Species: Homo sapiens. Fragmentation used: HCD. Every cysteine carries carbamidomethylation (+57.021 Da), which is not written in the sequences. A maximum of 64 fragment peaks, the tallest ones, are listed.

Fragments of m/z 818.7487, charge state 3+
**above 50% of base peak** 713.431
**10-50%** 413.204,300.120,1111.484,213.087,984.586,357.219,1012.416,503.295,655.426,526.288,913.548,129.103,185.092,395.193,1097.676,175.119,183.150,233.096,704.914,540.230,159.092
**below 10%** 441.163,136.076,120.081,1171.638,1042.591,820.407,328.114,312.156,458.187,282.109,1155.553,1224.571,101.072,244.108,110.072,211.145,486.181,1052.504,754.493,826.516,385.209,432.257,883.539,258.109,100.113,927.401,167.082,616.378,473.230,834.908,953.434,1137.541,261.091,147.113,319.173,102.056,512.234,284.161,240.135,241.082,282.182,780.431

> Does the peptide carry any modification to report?
No modification to report.

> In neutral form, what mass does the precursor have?
2453.224 Da, found by subtracting 1.00728 from the m/z and multiplying the difference by 3.

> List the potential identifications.
EMGWEKPSPIQEESIPIALSGR
Estimated confidence: high

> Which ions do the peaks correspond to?
101.072 imm Q | 102.056 a1 | 159.092 imm W | 175.119 y1 | 233.096 a2 | 261.091 b2 | 282.182 internal PIA | 319.173 y3 | 357.219 y7^2 | 432.257 y4 | 486.181 b4-18 | 503.295 y5 | 616.378 y6 | 713.431 y7 | 826.516 y8 | 913.548 y9 | 927.401 b8-18 | 1042.591 y10 | 1137.541 b10-18 | 1155.553 b10 | 1171.638 y11

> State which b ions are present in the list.
b2 and b10.

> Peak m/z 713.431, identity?
Assignment for m/z 713.431: y7, i.e. the last 7 residues (PIALSGR), charge 1+.